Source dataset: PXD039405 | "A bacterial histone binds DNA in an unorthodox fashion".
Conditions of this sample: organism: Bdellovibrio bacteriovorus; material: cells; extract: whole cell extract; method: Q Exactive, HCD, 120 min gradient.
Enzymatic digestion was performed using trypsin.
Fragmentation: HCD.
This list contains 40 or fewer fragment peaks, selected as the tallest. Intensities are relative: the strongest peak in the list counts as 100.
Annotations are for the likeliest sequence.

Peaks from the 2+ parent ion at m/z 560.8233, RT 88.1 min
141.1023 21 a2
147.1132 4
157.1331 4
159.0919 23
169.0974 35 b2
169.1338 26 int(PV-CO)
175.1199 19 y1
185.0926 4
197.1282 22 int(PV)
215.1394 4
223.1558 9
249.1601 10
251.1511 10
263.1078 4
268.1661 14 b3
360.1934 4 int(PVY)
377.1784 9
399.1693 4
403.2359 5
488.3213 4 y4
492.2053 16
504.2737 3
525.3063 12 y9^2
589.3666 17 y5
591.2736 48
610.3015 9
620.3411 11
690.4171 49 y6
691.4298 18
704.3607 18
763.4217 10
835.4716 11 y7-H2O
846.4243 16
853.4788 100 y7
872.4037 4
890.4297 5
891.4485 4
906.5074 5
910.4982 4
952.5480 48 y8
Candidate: APVYTTSLLR
Conf.: secure
Formula: C51H85N13O15 | Mass error: +2.9 ppm | Explained intensity: 60% | Bonds covered: 7 of 9 | Protein's organism: Bdellovibrio bacteriovorus | Neutral mass: 1119.632 Da | Order not fixed by the main ion series: S7-L9